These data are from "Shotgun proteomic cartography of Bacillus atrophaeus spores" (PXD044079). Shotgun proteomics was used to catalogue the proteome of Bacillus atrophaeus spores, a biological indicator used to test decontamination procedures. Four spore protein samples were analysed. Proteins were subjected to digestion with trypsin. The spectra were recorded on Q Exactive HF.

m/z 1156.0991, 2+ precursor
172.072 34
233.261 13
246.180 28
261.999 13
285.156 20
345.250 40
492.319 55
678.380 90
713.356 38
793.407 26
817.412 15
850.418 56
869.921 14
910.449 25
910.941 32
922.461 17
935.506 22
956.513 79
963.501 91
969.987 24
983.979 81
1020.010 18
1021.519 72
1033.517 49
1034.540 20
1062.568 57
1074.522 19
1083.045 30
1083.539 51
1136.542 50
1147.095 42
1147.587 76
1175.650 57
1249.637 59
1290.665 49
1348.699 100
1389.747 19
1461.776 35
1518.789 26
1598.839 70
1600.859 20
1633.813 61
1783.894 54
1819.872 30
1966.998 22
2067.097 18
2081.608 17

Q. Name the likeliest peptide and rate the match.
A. GNIDKGQHIVLDVEDGEFVVK
Confidence: confident
Alternative assignments: none

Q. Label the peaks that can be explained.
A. y2 +VK (246.180), y3 +V (345.250), y4 +F (492.319), y6 +GE (678.380), y7 +D (793.407), y8 +E (922.461), y9 +V (1021.519), y10 +D (1136.542), y11 +L (1249.637), y12 +V (1348.699), y13 +I (1461.776), y14 +H (1598.839), y17(2+) +KGQ (956.513), b2 +GN (172.072), b3 +I (285.156), b7 (713.356), b8 +H (850.418), b9 +I (963.501), b10 +V (1062.568), b11 +L (1175.650), b12 +D (1290.665), b13 +V (1389.747), b14 +E (1518.789), b15 +D (1633.813), b15(2+) (817.412), b17 +GE (1819.872), b17(2+) (910.449), b18(2+) +F (983.979), b19(2+) +V (1033.517), b20(2+) +V (1083.045), b20-NH3(2+) (1074.522), a9 (935.506), prec-H2O(2+) (1147.095), prec-NH3(2+) (1147.587), b20(2+) iso1 (1083.539)

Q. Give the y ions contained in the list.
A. y2, y3, y4, y6, y7, y8, y9, y10, y11, y12, y13, y14 and y17.

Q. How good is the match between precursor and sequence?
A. The theoretical value, m/z 1156.1001, yields a relative error of -0.8 ppm.